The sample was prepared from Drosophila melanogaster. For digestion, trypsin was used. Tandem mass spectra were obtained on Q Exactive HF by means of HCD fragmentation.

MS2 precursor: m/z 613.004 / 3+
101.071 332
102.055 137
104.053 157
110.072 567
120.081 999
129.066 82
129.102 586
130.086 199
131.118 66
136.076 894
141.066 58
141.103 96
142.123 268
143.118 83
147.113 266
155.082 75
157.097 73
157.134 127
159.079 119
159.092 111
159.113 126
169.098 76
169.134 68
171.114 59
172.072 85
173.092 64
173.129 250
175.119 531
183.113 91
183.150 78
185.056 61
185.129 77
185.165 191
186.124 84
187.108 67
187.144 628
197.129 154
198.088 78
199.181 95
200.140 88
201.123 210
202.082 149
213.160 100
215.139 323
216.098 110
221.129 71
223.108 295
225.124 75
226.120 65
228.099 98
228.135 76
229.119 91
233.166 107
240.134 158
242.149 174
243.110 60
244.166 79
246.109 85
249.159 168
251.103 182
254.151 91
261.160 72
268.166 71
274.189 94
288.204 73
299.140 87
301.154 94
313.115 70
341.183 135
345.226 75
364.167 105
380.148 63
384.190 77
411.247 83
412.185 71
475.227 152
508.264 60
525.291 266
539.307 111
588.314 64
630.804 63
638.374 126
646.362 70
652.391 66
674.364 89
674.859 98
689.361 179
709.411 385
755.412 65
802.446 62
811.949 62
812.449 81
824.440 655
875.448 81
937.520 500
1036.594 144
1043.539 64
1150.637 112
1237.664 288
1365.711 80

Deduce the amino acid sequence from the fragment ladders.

From precursor m/z 613.004 and charge 3+, the neutral mass comes to 1835.990 Da.

From the C-terminus, the y series, with water plus one proton (19.018) as its origin:
y1 175.119: +156.101 = R
y2 274.189: +99.070 = V
y3 411.247: +137.058 = H
y4 525.291: +114.044 = N
y5 638.374: +113.083 = L/I
y6 709.411: +71.037 = A
y7 824.440: +115.029 = D
y8 937.520: +113.080 = L/I
y9 1036.594: +99.074 = V
y10 1150.637: +114.043 = N
y11 1237.664: +87.027 = S
y12 1365.711: +128.047 = Q
Final y -> MH+: 471.29 = a stretch that the mass alone does not identify

From these steps alone: (471.29 Da)QSNVLDALNHVR. Read L as L or I.

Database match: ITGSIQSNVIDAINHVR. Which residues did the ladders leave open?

471.29 Da is ITGSI, whose residues add up to 471.269.
The whole peptide comes to 1835.985 Da, against 1835.990 measured.

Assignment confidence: 99%
Interpreted peaks: 175.12 = y1; 274.19 = y2; 411.25 = y3; 525.29 = y4; 638.37 = y5; 709.41 = y6; 824.44 = y7; 937.52 = y8; 1036.59 = y9; 1150.64 = y10; 1237.66 = y11; 1365.71 = y12; 215.14 = b2; 508.26 = y4-NH3; 674.36 = y12-H2O^2; 674.86 = y12-NH3^2; 197.13 = b2-H2O; 254.15 = b3-H2O; 341.18 = b4-H2O; 187.14 = a2; 244.17 = a3; 228.10 = internal-TGS-H2O; 246.11 = internal-TGS; 301.15 = internal-SNV; 101.07 = imm Q; 110.07 = imm H